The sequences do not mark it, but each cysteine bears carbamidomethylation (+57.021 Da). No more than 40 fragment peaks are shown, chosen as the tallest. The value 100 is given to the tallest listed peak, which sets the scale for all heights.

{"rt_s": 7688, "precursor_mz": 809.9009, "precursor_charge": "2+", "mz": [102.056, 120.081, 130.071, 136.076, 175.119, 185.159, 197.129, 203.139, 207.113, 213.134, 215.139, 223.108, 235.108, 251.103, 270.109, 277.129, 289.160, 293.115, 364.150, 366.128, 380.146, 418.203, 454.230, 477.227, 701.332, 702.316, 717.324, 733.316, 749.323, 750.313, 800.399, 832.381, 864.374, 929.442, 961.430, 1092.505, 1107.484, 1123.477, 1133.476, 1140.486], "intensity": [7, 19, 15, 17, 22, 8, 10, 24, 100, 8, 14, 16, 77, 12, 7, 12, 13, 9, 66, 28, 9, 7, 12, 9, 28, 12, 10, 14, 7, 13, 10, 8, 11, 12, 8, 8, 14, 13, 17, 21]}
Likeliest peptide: SYDIAQDAPDGLAVLA
Certainty: fair
Also possible: none
Peak identities: 366.128 [b3] | 203.139 [y2] | 1133.476 [b11] | 136.076 [imm(Y)] | 223.108 [a2] | 251.103 [b2] | 864.374 [b8] | 961.430 [b9]

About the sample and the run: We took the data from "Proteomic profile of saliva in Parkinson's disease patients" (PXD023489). Sampled organism(s): Homo sapiens. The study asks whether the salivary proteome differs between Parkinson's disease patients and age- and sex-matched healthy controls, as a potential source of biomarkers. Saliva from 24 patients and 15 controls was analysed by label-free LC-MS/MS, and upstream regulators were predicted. Sample conditions: material: saliva. Proteins were cut into peptides with trypsin. For these measurements the instrument was Q Exactive.